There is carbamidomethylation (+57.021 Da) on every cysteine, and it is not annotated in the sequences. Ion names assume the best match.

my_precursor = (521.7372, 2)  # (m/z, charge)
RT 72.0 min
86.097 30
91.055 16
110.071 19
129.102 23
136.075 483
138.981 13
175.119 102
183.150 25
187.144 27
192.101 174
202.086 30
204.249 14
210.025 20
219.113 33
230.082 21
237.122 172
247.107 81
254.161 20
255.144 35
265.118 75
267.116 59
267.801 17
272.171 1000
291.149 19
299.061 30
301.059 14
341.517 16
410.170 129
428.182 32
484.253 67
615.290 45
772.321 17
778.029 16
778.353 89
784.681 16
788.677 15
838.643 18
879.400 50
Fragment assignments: 136.075: Y immonium, 175.119: y1, 237.122: a2, 247.107: b2-H2O, 254.161: y2-H2O, 255.144: y2-NH3, 265.118: b2, 272.171: y2, 410.170: b3-H2O, 428.182: b3, 484.253: y4, 615.290: y5, 778.353: y6, 879.400: y7
Best hit: YTYMPDPR
Estimated probability: 99%
Other contenders: none close
Calculated mass: 1041.4590 Da
Error: +0.8 ppm
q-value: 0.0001
Neutral mass: 1041.460 Da
Order not fixed by the main ion series: P5-D6

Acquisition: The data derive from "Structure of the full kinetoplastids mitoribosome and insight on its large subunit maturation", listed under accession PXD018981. The study's record names Leishmania tarentolae and Trypanosoma cruzi cruzi. Enzymatic digestion was performed using trypsin. These spectra were measured on Q Exactive.